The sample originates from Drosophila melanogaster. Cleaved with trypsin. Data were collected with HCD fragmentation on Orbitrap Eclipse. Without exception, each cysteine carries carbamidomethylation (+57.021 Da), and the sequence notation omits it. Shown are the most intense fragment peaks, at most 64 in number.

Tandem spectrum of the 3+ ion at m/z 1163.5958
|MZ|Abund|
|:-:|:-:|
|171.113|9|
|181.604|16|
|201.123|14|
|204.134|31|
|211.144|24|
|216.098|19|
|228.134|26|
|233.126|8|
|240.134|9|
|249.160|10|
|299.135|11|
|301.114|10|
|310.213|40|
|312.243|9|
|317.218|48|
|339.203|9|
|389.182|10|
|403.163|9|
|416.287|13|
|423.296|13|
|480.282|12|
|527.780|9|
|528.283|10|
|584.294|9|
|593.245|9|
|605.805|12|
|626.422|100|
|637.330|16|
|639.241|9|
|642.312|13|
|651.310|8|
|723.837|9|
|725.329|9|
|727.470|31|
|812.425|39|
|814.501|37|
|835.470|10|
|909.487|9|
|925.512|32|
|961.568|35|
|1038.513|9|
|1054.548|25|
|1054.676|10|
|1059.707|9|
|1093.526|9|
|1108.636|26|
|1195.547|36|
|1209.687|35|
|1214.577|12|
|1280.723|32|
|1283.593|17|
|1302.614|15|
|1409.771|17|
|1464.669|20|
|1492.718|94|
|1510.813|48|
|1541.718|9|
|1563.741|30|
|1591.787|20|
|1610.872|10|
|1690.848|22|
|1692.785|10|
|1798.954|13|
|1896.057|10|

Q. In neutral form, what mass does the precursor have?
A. 3487.766 Da; that is (m/z − 1.00728) times 3.

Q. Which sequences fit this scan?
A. GLNGEKNVIECSYVQSTVTEATFFSTPLVLGK (prob. 99%)

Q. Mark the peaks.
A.
* 171.113 = b2
* 201.123 = internal TV
* 204.134 = y2
* 211.144 = internal PL
* 216.098 = internal QS
* 228.134 = internal LN
* 301.114 = internal NGE
* 310.213 = internal PLV
* 317.218 = y3
* 403.163 = internal IEC
* 416.287 = y4
* 423.296 = internal PLVL
* 527.780 = b10++
* 528.283 = b10++ isotope
* 626.422 = y6
* 651.310 = b12++
* 723.837 = b13-H2O++
* 727.470 = y7
* 812.425 = b8
* 814.501 = y8
* 925.512 = b9
* 961.568 = y9
* 1054.548 = b10
* 1108.636 = y10
* 1209.687 = y11
* 1214.577 = b11
* 1280.723 = y12
* 1283.593 = b12-H2O
* 1409.771 = y13
* 1464.669 = b13
* 1510.813 = y14
* 1563.741 = b14

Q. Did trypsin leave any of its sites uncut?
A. 1 in total, after K6.

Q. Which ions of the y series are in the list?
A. y2, y3, y4, y6, y7, y8, y9, y10, y11, y12, y13 and y14.

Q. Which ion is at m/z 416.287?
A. The ion y4 gives the peak at m/z 416.287; it corresponds to the last 4 residues (VLGK), charge 1+.